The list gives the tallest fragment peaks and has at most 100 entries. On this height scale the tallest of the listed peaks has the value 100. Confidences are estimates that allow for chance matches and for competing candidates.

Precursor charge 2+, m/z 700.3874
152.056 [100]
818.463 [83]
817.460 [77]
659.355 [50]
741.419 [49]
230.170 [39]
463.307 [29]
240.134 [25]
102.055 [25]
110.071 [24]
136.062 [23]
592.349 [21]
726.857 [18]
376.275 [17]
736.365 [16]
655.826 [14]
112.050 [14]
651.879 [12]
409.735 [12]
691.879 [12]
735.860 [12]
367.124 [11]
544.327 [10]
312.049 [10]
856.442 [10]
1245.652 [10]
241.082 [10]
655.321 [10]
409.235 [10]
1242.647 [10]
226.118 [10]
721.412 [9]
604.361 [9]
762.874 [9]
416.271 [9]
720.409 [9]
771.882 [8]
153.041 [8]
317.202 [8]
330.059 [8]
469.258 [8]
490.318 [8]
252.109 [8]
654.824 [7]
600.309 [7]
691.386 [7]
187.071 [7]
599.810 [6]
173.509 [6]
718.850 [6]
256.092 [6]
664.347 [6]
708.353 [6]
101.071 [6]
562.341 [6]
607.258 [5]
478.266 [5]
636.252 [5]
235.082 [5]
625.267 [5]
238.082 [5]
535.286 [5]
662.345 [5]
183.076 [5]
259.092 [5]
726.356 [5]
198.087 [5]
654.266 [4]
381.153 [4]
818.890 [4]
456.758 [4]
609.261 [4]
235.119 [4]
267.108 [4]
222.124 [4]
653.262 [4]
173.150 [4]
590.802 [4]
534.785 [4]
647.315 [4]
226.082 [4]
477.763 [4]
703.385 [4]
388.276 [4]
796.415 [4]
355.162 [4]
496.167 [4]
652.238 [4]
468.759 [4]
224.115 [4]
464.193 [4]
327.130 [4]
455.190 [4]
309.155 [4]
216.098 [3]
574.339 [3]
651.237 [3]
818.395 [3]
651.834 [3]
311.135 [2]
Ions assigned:
376.275	y1 +K[TMT6plex]
490.318	y2 +N
604.361	y3 +N
741.419	y4 +H
856.442	y5 +N[Deamidated]
317.202	b1 +[TMT6plex]-S
416.271	b2 +V
544.327	b3 +Q
659.355	b4 +N[Deamidated]
796.415	b5 +H
388.276	a2
691.386	p-H2O(2+)
691.879	p-NH3(2+)
101.071	immonium Q
110.071	immonium H
230.170	intact tag
Matches: {"[TMT6plex]-SVQN[Deamidated]HNNK[TMT6plex]": 0.99}
Mass error: -1.3 ppm | Share of listed intensity explained: 23% | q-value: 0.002 | Protein match: Clathrin heavy chain 1 (CLTC, Q00610) | Position in protein: 1454-1461 | Species: Homo sapiens | Measured neutral mass: 1398.760 Da | Order taken from the database: none

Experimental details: Taxon: Homo sapiens. Recorded for this sample: material: pituitary tumour tissue; clinical group: non-functioning pituitary tumour; extract: TiO2 phosphopeptide enrichment; tmt channels: non-invasive/non-recurrent (126), invasive (127, 129), recurrent (130); fraction: bRPLC fraction 5. Peptides were produced with trypsin as the protease. Fragmentation was carried out by HCD, with LTQ Orbitrap as the instrument.